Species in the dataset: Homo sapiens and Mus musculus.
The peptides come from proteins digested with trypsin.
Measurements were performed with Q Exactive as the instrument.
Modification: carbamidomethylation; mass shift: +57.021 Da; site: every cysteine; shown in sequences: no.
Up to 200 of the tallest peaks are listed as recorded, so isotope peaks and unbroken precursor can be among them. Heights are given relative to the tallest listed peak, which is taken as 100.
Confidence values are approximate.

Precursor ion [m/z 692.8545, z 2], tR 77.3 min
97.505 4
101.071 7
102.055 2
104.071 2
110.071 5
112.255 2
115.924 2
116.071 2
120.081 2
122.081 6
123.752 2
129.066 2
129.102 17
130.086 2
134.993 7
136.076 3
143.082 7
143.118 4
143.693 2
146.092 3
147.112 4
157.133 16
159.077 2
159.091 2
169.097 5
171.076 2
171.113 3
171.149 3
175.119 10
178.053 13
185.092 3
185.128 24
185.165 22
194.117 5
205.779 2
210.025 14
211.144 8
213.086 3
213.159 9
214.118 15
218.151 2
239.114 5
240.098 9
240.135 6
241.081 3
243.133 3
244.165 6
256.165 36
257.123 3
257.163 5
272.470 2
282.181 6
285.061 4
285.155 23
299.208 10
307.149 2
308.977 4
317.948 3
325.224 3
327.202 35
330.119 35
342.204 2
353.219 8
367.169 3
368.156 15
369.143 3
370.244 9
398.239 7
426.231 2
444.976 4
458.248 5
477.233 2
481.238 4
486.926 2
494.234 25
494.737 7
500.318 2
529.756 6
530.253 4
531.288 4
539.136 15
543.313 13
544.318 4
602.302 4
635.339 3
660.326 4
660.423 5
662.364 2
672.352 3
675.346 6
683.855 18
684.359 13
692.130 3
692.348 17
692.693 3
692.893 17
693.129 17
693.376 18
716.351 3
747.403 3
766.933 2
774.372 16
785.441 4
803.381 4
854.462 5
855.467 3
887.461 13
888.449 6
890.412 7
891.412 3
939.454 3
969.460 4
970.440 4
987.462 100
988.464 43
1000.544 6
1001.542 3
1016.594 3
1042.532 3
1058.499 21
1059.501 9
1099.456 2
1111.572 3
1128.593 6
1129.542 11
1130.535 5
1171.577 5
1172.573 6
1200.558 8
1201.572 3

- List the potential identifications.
  1. ALAAAPSSNGSPWR (0.99)

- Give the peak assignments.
  143.082: internal AA
157.133: a2
159.091: imm. W
169.097: internal AP
175.119: y1
185.092: internal PS
185.128: b2
214.118: internal AAA
240.135: internal AAP
256.165: b3
299.208: a4
327.202: b4
370.244: a5
398.239: b5
458.248: y3
494.234: y9^2+
494.737: y9^2+ 13C
529.756: y10^2+
530.253: y10^2+ 13C
602.302: y5
716.351: y6
803.381: y7
890.412: y8
891.412: y8 13C
969.460: y9-H2O
970.440: y9-NH3
987.462: y9
988.464: y9 13C
1058.499: y10
1059.501: y10 13C
1129.542: y11

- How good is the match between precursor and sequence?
  The theoretical value, m/z 692.8520, yields a relative error of +3.6 ppm.

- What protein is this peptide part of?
  Large ribosomal subunit protein mL46 (MRPL46, Q9H2W6, Homo sapiens), residues 33 to 46.